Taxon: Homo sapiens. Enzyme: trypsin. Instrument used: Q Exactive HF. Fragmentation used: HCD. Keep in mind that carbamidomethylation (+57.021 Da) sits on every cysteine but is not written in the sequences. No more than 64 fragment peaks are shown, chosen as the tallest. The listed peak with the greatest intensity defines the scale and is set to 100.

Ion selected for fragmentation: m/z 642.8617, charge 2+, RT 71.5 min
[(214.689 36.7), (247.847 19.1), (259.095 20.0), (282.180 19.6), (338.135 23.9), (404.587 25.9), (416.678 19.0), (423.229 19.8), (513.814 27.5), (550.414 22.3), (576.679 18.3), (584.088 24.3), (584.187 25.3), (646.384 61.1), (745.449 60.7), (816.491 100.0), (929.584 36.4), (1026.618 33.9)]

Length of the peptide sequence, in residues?
Peptide length = 11 residues.

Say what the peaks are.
[(646.38, "y(5)"), (745.45, "y(6)"), (816.49, "y(7)"), (929.58, "y(8)"), (1026.62, "y(9)"), (513.81, "y(9)^2"), (259.10, "b(2)"), (338.14, "b(3)-H2O"), (282.18, "internal PLA")]

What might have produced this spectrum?
EEPLAVSK[Acetyl]LTR
P(correct): 0.99

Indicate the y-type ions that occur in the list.
y5, y6, y7, y8 and y9.

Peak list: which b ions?
b2.

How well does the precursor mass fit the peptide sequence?
Compared with the calculated m/z (642.8615), the error amounts to +0.3 ppm.